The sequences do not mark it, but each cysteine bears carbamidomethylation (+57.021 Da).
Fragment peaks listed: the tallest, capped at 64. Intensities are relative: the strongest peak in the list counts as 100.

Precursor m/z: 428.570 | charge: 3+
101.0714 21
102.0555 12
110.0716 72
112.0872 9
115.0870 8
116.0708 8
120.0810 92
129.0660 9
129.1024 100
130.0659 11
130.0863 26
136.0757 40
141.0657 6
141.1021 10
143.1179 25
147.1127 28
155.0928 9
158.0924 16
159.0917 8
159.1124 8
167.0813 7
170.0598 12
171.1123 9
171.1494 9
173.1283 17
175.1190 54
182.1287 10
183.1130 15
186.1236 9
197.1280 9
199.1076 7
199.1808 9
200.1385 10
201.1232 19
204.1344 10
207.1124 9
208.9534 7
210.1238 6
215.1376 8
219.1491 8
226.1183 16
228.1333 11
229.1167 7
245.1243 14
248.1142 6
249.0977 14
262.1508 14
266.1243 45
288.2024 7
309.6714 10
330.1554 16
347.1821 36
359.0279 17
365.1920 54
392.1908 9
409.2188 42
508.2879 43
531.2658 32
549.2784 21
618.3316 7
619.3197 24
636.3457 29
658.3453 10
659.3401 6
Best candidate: HQVPSVQVFSR
Probability correct: 90%
Matched intensity: 55% | Bonds covered: 8 of 10 | Source protein: Interleukin-6 receptor subunit beta (IL6ST, P40189) | Organism: Homo sapiens | Residues whose order the peaks leave open: H1-Q2, P4-S5
Ions assigned: 101.0714 Imm-Q; 110.0716 Imm-H; 112.0872 Imm-R-NH3; 120.0810 Imm-F; 158.0924 y1-NH3; 175.1190 y1; 197.1280 internal-VP; 200.1385 internal-QV-CO; 228.1333 internal-QV; 245.1243 y2-NH3; 248.1142 b2-H2O; 249.0977 b2-NH3; 262.1508 y2; 266.1243 b2; 309.6714 y5-H2O 2+; 347.1821 b3-H2O; 365.1920 b3; 392.1908 y3-NH3; 409.2188 y3; 508.2879 y4; 531.2658 b5-H2O; 549.2784 b5; 618.3316 y5-H2O; 619.3197 y5-NH3; 636.3457 y5

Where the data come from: Species sampled: Homo sapiens. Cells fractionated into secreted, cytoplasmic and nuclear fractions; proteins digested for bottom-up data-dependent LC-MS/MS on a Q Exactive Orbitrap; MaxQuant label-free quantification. Conditions of this sample: material: primary fibroblasts; treatment: untreated control; extract: cytoplasmic fraction; method: LC-MS/MS data-dependent, Q Exactive, label-free. Protein digestion was performed with trypsin. These are HCD spectra.